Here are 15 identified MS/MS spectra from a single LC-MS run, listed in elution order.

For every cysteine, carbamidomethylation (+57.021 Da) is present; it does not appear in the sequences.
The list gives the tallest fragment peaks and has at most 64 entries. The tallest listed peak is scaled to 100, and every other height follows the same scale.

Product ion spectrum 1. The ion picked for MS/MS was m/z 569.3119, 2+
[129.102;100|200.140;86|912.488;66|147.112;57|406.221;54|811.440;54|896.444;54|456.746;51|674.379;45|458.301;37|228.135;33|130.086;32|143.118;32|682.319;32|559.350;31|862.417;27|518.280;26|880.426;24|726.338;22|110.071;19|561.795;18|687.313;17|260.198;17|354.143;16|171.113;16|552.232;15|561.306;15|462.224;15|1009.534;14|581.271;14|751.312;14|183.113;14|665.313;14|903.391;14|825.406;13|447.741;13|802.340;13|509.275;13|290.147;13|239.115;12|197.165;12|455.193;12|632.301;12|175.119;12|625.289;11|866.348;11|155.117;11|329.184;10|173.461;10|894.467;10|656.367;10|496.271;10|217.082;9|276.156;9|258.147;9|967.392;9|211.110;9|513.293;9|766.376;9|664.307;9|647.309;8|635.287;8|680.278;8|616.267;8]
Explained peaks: 129.102 is y1-18, 130.086 is y1-17, 147.112 is y1, 258.147 is y2-18, 276.156 is y2, 462.224 is y4, 625.289 is y5, 726.338 is y6, 825.406 is y7, 896.444 is y8, 1009.534 is y9
Sequence: KIAVTYGEEK
Match confidence: near certain, 99%
Formula: C51H84N12O17
Observed mass: 1136.609 Da
Stretches of unproven order: G7-E8
Likely also present: NLTHDTPTIK, 2+, precursor 570.31. Ions: 228.135 is b2, 260.198 is y2, 329.184 is b3, 458.301 is y4, 559.350 is y5, 581.271 is b5, 674.379 is y6, 682.319 is b6, 811.440 is y7, 880.426 is b8, 912.488 is y8

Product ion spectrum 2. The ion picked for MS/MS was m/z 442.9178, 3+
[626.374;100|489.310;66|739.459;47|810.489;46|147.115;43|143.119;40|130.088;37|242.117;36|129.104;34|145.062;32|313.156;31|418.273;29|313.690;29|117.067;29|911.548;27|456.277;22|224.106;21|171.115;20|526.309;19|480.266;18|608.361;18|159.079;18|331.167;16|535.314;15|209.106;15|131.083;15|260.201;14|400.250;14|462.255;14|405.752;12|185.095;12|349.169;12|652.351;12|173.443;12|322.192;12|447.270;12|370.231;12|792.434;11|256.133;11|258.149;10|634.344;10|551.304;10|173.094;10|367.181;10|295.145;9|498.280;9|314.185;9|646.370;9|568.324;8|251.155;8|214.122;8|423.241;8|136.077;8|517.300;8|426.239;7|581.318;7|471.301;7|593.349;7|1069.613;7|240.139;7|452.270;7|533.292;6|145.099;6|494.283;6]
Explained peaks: 117.067 is a2, 129.104 is y1-18, 130.088 is y1-17, 131.083 is int(GT-28), 143.119 is int(GL-28), 145.062 is b2, 145.099 is int(TA-28), 147.115 is y1, 159.079 is int(GT), 171.115 is int(GL), 173.094 is int(TA), 209.106 is int(HA), 240.139 is b3-18, 251.155 is int(IH), 258.149 is b3, 260.201 is y2, 313.690 is y6^2, 322.192 is int(AIH), 331.167 is int(GTTA), 367.181 is int(HAGT), 370.231 is y7^2, 405.752 is y8^2, 418.273 is y4, 423.241 is int(TAIH), 447.270 is y9-18^2, 456.277 is y9^2, 471.301 is y5-18, 489.310 is y5, 526.309 is y11-18^2, 535.314 is y11^2, 608.361 is y6-18, 626.374 is y6, 739.459 is y7, 810.489 is y8, 911.548 is y9, 1069.613 is y11
Sequence: SGLGTTAIHAGTLK
Match confidence: near certain, 99%
Formula: C57H99N17O19
Observed mass: 1325.732 Da
Stretches of unproven order: S1-G2, G4-T5, G11-T12

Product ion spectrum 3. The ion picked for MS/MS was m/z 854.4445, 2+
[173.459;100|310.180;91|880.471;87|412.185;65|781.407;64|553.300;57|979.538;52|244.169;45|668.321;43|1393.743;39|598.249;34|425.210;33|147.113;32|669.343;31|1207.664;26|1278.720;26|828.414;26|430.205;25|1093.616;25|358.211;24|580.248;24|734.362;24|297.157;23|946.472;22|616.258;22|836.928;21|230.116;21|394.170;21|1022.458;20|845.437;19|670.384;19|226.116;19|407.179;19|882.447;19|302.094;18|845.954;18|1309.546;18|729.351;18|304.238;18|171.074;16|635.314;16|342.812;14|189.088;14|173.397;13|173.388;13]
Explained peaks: 147.113 is y1, 297.157 is b3-18, 310.180 is y2, 412.185 is b4-18, 425.210 is y3, 553.300 is y4, 598.249 is b6-18, 616.258 is b6, 668.321 is y5, 729.351 is b7, 781.407 is y6, 828.414 is b8, 845.437 is precursor-18^2, 880.471 is y7, 979.538 is y8, 1207.664 is y10, 1393.743 is y12
Sequence: EGKDADLVVLDKDYK
Match confidence: near certain, 99%
Formula: C75H122N18O27
Observed mass: 1706.874 Da
Stretches of unproven order: E1-K3, D4-A5

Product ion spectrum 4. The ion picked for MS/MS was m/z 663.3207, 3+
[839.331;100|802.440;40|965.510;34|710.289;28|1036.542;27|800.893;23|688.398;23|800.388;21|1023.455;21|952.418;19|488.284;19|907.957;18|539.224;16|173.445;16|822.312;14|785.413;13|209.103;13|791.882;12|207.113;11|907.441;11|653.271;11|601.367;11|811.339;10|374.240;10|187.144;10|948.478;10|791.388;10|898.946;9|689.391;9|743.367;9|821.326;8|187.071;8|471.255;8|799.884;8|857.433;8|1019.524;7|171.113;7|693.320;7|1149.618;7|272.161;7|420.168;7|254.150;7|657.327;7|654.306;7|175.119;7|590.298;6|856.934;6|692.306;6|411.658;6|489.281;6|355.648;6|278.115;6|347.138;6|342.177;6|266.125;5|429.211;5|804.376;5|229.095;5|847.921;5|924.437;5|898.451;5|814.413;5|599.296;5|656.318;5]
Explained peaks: 187.071 is int(GE), 209.103 is b2, 229.095 is int(NN), 266.125 is b3, 278.115 is int(YN), 342.177 is int(LNN), 347.138 is b8-17^2, 355.648 is b8^2, 374.240 is y3, 411.658 is b9-17^2, 420.168 is b9^2, 429.211 is int(NSLN), 471.255 is y4-17, 488.284 is y4, 539.224 is b6, 601.367 is y5, 653.271 is b7, 657.327 is precursor-18^3, 688.398 is y6, 710.289 is b8, 785.413 is y7-17, 802.440 is y7, 811.339 is a9, 821.326 is b9-18, 822.312 is b9-17, 839.331 is b9, 948.478 is y8-17, 952.418 is b10, 965.510 is y8, 1019.524 is y9-17, 1023.455 is b11, 1036.542 is y9, 1149.618 is y10
Sequence: AHGSGENGEIAYNSLNNIK
Match confidence: near certain, 99%
Formula: C83H130N26O31
Observed mass: 1986.940 Da
Stretches of unproven order: A1-H2, S4-E6, N17-K19

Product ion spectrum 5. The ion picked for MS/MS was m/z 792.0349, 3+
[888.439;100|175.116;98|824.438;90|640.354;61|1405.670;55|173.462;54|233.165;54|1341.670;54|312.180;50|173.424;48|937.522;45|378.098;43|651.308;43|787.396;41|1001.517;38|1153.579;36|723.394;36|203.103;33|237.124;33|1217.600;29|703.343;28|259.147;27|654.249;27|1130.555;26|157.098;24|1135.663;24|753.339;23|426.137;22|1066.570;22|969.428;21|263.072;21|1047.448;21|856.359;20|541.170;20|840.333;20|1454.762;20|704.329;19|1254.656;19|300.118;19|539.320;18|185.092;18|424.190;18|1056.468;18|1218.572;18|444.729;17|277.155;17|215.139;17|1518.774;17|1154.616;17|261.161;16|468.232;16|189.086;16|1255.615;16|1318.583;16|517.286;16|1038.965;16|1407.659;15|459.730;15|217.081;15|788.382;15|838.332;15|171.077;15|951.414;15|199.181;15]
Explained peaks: 175.116 is y1, 185.092 is b2-18, 203.103 is b2, 300.118 is b3-18, 312.180 is y2, 378.098 is int(DDM(+15.99)), 424.190 is int(M(+15.99)YL), 426.137 is int(DM(+15.99)Y), 444.729 is y7^2, 640.354 is y5, 651.308 is y11-17^2, 703.343 is y12^2, 723.394 is y6-64, 787.396 is y6, 824.438 is y7-64, 838.332 is b7-18, 888.439 is y7, 937.522 is y8-64, 951.414 is b8-18, 969.428 is b8, 1001.517 is y8, 1056.468 is b9, 1066.570 is y9-64, 1130.555 is y9, 1217.600 is y10, 1254.656 is y11-64, 1405.670 is y12, 1454.762 is y13-64, 1518.774 is y13
Sequence: TTDDM(+15.99)YLISTSEITM(+15.99)TNIHR
Match confidence: near certain, 99%
Formula: C98H160N26O38S2
Observed mass: 2373.083 Da
Stretches of unproven order: D3-L7, T16-I18

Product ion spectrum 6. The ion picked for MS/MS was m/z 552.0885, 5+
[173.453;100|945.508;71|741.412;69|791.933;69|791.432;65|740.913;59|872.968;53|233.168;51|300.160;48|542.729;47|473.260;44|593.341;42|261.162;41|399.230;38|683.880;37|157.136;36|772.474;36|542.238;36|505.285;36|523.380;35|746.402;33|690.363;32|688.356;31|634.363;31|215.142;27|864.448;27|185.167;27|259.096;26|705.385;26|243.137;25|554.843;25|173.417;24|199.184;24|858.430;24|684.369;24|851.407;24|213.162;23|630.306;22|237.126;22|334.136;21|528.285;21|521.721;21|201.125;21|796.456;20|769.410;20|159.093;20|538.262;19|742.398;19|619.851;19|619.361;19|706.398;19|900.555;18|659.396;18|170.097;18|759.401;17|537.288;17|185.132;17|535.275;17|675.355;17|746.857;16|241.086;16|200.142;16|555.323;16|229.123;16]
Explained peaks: 200.142 is y3-17^2, 300.160 is b3, 399.230 is b4, 554.843 is y9^2, 619.361 is y10^2, 659.396 is y5, 683.880 is y11^2, 740.913 is y12^2, 741.412 is y12^2 13C, 772.474 is y6, 791.432 is y13^2, 791.933 is y13^2 13C, 864.448 is y14-17^2, 872.968 is y14^2
Sequence: ADIVIEEEIYTNEEAHKIENLRK
Match confidence: very likely, 90%
Formula: C120H194N32O42
Observed mass: 2755.406 Da
Stretches of unproven order: A1-I3, I5-I9, A15-K17, E19-K23

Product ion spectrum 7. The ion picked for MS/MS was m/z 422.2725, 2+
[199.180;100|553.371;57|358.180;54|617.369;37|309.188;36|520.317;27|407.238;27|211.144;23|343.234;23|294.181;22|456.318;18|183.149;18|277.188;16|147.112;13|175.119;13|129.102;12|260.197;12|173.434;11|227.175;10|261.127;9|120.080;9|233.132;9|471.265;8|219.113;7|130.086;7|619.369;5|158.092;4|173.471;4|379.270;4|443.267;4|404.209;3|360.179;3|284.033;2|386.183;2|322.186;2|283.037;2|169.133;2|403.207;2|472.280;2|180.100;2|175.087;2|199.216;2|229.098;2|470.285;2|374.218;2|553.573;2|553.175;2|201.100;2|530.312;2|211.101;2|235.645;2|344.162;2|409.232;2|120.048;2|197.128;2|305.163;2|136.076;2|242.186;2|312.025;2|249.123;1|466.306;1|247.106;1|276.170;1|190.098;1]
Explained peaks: 129.102 is y1-18, 130.086 is y1-17, 147.112 is y1, 183.149 is int(IP-28), 199.180 is a2, 211.144 is int(IP), 227.175 is b2, 233.132 is int(LM(+15.99)-28), 242.186 is y2-18, 260.197 is y2, 261.127 is int(LM(+15.99)), 277.188 is y5-64^2, 309.188 is y5^2, 343.234 is y3-64, 358.180 is int(PLM(+15.99)), 456.318 is y4-64, 471.265 is int(IPLM(+15.99)), 520.317 is y4, 553.371 is y5-64, 617.369 is y5
Sequence: LIPLM(+15.99)IK
Match confidence: very likely, 95%
Formula: C40H74N8O9S
Observed mass: 842.530 Da
Stretches of unproven order: L4-M5

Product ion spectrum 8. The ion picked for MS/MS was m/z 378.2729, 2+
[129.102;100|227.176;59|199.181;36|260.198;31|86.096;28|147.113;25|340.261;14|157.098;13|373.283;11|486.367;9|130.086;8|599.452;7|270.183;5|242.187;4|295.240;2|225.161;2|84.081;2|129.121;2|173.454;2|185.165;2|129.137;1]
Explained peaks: 84.081 is imm(K-17), 86.096 is imm(L/I), 129.102 is a2, 130.086 is y1-17, 147.113 is y1, 157.098 is b2, 199.181 is int(LL-28), 227.176 is int(LL), 242.187 is a3, 260.198 is y2, 270.183 is b3, 340.261 is int(LLI), 373.283 is y3, 486.367 is y4, 599.452 is y5
Sequence: GVLLIIK
Match confidence: near certain, 99%
Formula: C37H70N8O8
Observed mass: 754.531 Da
Stretches of unproven order: G1-V2

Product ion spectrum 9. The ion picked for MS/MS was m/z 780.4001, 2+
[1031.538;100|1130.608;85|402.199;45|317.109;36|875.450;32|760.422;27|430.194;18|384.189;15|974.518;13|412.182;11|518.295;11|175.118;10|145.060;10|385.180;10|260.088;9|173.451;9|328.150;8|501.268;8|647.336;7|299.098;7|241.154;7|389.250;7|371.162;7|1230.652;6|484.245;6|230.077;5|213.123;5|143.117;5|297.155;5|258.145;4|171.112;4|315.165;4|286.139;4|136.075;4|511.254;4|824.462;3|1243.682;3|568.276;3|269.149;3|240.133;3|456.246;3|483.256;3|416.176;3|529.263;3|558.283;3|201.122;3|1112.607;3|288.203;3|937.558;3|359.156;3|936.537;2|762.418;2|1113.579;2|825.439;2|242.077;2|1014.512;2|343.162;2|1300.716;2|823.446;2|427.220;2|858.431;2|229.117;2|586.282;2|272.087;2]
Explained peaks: 143.117 is int(GI-28), 145.060 is b2, 171.112 is int(GI), 175.118 is y1, 201.122 is int(DI-28), 229.117 is int(DI), 230.077 is int(GDG), 242.077 is b3-18, 260.088 is b3, 286.139 is int(DGI), 288.203 is y2, 299.098 is b4-18, 317.109 is b4, 343.162 is int(GDGI), 389.250 is y3, 402.199 is a5, 412.182 is b5-18, 430.194 is b5, 501.268 is y4-17, 511.254 is b6-18, 518.295 is y4, 529.263 is b6, 568.276 is b7-18, 586.282 is b7, 647.336 is y5, 760.422 is y6, 858.431 is y7-17, 875.450 is y7, 974.518 is y8, 1014.512 is y9-17, 1031.538 is y9, 1112.607 is y10-18, 1113.579 is y10-17, 1130.608 is y10, 1243.682 is y11, 1300.716 is y12
Sequence: SGDGIVGVDIEETIR
Match confidence: near certain, 99%
Formula: C65H110N18O26
Observed mass: 1558.786 Da
Stretches of unproven order: S1-G2

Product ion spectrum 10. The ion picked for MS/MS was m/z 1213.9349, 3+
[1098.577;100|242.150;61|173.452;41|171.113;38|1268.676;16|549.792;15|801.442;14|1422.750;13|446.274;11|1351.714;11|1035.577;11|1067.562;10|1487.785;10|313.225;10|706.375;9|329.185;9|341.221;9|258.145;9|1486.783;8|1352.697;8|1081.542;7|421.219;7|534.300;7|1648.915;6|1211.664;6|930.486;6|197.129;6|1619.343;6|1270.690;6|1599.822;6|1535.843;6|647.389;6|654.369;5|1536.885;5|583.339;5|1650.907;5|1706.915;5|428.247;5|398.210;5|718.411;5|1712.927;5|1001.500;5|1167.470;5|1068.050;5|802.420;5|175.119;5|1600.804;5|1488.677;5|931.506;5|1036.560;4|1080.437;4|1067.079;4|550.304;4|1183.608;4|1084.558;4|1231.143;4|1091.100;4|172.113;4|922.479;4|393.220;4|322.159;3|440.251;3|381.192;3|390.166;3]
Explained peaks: 171.113 is b2, 175.119 is y1, 242.150 is b3, 258.145 is int(AVS), 313.225 is a4, 329.185 is int(SLQ), 341.221 is b4, 421.219 is int(PSHV), 428.247 is b5, 446.274 is y4, 549.792 is y10^2, 583.339 is y5, 647.389 is int(PSHVLL), 654.369 is y6, 801.442 is y7, 930.486 is y8, 1001.500 is y9, 1067.079 is y20^2, 1081.542 is y10-17, 1098.577 is y10, 1211.664 is y11, 1231.143 is y23^2, 1268.676 is y12, 1351.714 is y13-64, 1422.750 is y14-64, 1535.843 is y15-64, 1599.822 is y15, 1648.915 is y16-64, 1712.927 is y16
Sequence: GIAVSSGSACSSDSLQPSHVLLAM(+15.99)GIPAEFAHGTLR
Match confidence: near certain, 99%
Formula: C155H251N45O52S2
Observed mass: 3638.783 Da
Stretches of unproven order: G1-I2, S6-D13, S14-Q16, P17-V20, L22-M24, G33-L35

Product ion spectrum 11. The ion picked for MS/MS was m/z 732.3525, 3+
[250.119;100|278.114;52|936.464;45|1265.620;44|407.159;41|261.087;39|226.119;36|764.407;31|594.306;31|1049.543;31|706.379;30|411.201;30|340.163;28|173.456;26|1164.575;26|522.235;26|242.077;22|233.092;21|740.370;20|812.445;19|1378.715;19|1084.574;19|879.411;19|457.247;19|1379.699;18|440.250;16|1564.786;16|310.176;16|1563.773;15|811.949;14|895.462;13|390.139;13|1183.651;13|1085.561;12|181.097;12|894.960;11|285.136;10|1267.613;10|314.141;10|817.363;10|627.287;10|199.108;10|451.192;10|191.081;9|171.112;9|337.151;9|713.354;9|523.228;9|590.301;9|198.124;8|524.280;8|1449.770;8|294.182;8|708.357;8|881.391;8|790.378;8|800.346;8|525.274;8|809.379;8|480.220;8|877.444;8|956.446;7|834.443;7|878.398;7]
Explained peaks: 171.112 is int(LG), 198.124 is int(PQ-28), 226.119 is int(PQ), 250.119 is a2, 261.087 is b2-17, 278.114 is b2, 285.136 is int(HF), 310.176 is y2, 340.163 is int(PQN), 407.159 is b3, 411.201 is int(PQNA), 457.247 is y3, 525.274 is y9^2, 594.306 is y4, 764.407 is y6, 817.363 is b7, 894.960 is y16^2, 895.462 is y16^2 13C, 936.464 is y8, 1049.543 is y9, 1164.575 is y10, 1265.620 is y11, 1378.715 is y12, 1563.773 is y14, 1564.786 is y14 13C
Sequence: NYEPQNALTDLGDGLHFYK
Match confidence: near certain, 99%
Formula: C99H143N25O32
Observed mass: 2194.036 Da
Stretches of unproven order: N1-Y2, P4-Q5, N6-A7, G12-D13, G14-L15, Y18-K19

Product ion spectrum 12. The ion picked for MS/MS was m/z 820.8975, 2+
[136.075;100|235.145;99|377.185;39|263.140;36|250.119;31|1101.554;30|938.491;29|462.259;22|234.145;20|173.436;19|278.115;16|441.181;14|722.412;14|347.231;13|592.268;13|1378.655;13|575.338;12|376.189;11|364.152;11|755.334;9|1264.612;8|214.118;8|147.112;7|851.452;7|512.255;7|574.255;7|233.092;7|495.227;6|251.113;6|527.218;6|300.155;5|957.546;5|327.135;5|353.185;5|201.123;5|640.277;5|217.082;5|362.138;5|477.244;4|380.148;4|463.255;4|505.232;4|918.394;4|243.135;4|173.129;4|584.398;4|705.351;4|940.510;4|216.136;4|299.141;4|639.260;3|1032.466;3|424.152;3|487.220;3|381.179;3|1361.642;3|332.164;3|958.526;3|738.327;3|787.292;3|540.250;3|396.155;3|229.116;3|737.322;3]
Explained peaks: 136.075 is imm(Y), 147.112 is y1, 173.129 is int(IS-28), 201.123 is int(IS), 214.118 is int(VN), 216.136 is y2-18, 217.082 is int(SE), 234.145 is y2, 235.145 is a2, 250.119 is int(NY-28), 263.140 is b2, 278.115 is int(NY), 299.141 is int(YY-28), 327.135 is int(YY), 347.231 is y3, 362.138 is int(YSE-18), 364.152 is int(SEF), 376.189 is int(FLD), 377.185 is b3, 380.148 is int(YSE), 441.181 is int(NYY), 462.259 is y4, 505.232 is int(EFLD), 512.255 is a4, 527.218 is int(YSEF), 540.250 is b4, 575.338 is y5, 722.412 is y6, 851.452 is y7, 938.491 is y8, 1101.554 is y9, 1264.612 is y10, 1361.642 is y11-17, 1378.655 is y11
Sequence: YVNYYSEFLDISK
Match confidence: near certain, 99%
Formula: C78H109N15O24
Observed mass: 1639.780 Da
Stretches of unproven order: Y1-V2

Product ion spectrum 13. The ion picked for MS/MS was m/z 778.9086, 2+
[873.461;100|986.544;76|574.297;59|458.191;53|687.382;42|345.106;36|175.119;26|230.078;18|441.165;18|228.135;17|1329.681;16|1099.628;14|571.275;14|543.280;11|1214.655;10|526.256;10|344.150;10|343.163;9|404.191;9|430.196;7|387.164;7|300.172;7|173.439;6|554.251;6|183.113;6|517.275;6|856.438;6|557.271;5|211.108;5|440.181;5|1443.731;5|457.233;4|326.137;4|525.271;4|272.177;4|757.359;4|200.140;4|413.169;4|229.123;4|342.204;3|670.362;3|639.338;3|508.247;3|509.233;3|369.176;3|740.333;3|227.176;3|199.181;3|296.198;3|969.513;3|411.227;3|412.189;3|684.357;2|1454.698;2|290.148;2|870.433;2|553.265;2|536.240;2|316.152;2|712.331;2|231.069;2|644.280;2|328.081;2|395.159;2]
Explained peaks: 175.119 is y1, 199.181 is int(II-28), 200.140 is a2, 211.108 is b2-17, 227.176 is int(II), 228.135 is b2, 230.078 is int(ND), 272.177 is int(IW-28), 290.148 is y2, 300.172 is int(IW), 326.137 is b3-17, 342.204 is int(DII), 343.163 is b3, 344.150 is int(DDI), 345.106 is int(NDD), 387.164 is y3-17, 404.191 is y3, 430.196 is a4, 440.181 is b4-18, 441.165 is b4-17, 457.233 is int(DDII), 458.191 is b4, 517.275 is y4, 543.280 is a5, 553.265 is b5-18, 554.251 is b5-17, 557.271 is y5-17, 571.275 is b5, 574.297 is y5, 684.357 is b6, 687.382 is y6, 856.438 is y7-17, 870.433 is b7, 873.461 is y7, 969.513 is y8-17, 986.544 is y8, 1099.628 is y9, 1214.655 is y10, 1329.681 is y11, 1443.731 is y12
Sequence: INDDIIWIGINDR
Match confidence: near certain, 99%
Formula: C69H109N19O22
Observed mass: 1555.803 Da
Stretches of unproven order: none

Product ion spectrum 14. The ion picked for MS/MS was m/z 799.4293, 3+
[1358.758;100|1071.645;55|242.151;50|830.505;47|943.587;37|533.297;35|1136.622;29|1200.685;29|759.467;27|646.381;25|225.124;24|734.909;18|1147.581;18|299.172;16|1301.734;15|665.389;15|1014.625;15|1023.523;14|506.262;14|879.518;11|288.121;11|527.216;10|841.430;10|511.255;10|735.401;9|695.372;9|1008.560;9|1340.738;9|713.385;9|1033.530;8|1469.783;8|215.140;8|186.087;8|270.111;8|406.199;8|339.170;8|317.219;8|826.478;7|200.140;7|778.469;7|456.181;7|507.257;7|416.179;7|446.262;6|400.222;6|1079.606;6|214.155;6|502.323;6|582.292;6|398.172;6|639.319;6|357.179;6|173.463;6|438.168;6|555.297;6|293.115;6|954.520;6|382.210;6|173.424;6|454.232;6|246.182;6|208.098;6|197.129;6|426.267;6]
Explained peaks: 400.222 is b8^2, 502.323 is y4, 665.389 is y5, 778.469 is y6, 879.518 is y7, 1008.560 is y8, 1033.530 is b10, 1079.606 is y9, 1136.622 is y10, 1147.581 is b11
Sequence: VKGGLTNEYANIGAETIYEIIK
Match confidence: very likely, 90%
Formula: C108H174N26O35
Observed mass: 2395.266 Da
Stretches of unproven order: V1-E8, Y9-A10, E19-K22

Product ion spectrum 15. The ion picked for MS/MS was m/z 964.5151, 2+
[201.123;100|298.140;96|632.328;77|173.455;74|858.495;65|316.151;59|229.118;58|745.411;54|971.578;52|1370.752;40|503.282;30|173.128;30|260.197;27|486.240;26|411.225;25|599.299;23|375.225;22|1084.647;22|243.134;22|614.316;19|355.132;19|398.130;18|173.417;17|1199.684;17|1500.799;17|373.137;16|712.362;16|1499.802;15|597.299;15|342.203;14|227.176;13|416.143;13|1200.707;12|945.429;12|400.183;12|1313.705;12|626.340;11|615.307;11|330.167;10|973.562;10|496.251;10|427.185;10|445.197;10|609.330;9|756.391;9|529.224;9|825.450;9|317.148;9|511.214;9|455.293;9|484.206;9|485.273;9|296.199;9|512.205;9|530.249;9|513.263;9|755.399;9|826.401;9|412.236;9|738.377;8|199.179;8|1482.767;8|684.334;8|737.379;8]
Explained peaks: 199.179 is int(II-28), 201.123 is a2, 227.176 is int(II), 229.118 is b2, 243.134 is int(LE), 260.197 is y2, 298.140 is b3-18, 316.151 is b3, 330.167 is int(SLE), 342.203 is int(DII), 373.137 is int(EQD), 375.225 is y3, 400.183 is int(GNDI), 411.225 is b4-18, 416.143 is int(EGND), 485.273 is y4-18, 503.282 is y4, 614.316 is y5-18, 615.307 is b6, 632.328 is y5, 745.411 is y6, 858.495 is y7, 971.578 is y8, 1199.684 is y10, 1370.752 is y12, 1482.767 is y13-17, 1499.802 is y13, 1500.799 is y13 13C
Sequence: DLSLEGNDIILIEQDIK
Match confidence: near certain, 99%
Formula: C84H142N20O31
Observed mass: 1927.016 Da
Stretches of unproven order: D1-L2, D8-I9, I16-K17

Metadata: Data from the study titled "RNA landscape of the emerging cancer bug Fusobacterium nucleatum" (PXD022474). The sample was prepared from Fusobacterium nucleatum subsp. nucleatum ATCC 23726. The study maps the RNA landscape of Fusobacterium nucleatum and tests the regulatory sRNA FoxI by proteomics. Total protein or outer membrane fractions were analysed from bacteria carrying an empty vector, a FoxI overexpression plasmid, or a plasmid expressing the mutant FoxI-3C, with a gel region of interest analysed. Experimental condition: strain: ATCC 23726. Protein digestion was performed with trypsin. For these measurements the instrument was Orbitrap Fusion and fragmentation was done by HCD.